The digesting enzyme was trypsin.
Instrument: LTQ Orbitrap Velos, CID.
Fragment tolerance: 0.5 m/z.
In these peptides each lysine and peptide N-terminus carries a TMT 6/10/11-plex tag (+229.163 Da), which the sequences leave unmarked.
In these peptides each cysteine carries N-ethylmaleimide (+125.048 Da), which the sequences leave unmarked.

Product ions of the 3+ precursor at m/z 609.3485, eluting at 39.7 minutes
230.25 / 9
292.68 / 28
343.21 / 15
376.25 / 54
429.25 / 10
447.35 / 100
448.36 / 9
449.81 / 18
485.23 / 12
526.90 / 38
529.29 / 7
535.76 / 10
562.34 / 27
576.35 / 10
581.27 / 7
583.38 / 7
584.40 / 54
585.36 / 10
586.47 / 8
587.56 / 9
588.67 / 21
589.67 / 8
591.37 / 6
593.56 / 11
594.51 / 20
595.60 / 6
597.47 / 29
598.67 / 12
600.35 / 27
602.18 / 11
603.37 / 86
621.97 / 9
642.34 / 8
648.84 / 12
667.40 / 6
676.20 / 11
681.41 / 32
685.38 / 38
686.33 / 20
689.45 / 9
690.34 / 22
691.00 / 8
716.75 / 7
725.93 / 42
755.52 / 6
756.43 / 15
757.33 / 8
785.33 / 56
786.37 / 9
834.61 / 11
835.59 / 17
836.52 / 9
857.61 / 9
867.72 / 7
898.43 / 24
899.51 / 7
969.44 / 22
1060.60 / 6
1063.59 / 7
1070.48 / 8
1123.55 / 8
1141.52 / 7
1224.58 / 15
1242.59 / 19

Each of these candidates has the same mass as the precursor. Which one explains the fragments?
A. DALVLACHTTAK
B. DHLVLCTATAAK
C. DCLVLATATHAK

Candidate C, DCLVLATATHAK. Matched b and y fragment ions: 7 for A, 5 for B and 17 for C.

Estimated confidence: 0.99
Annotated peaks: 376.25 [y1], 447.35 [y2], 584.40 [y3], 292.68 [y3++], 685.38 [y4], 343.21 [y4++], 756.43 [y5], 857.61 [y6], 785.33 [b4], 898.43 [b5], 969.44 [b6], 485.23 [b6++], 1070.48 [b7], 535.76 [b7++], 1141.52 [b8], 1242.59 [b9], 621.97 [b9++], 690.34 [b10++], 725.93 [b11++], 667.40 [y4-H2O], 526.90 [b7-H2O++], 1224.58 [b9-H2O], 681.41 [b10-H2O++], 716.75 [b11-H2O++], 429.25 [y6++ or y2-H2O], 1123.55 [b8-H2O or y9-NH3], 603.37 [precursor-H2O+++], 448.36 [y2 M+1], 585.36 [y3 M+1], 786.37 [b4 M+1], 899.51 [b5 M+1]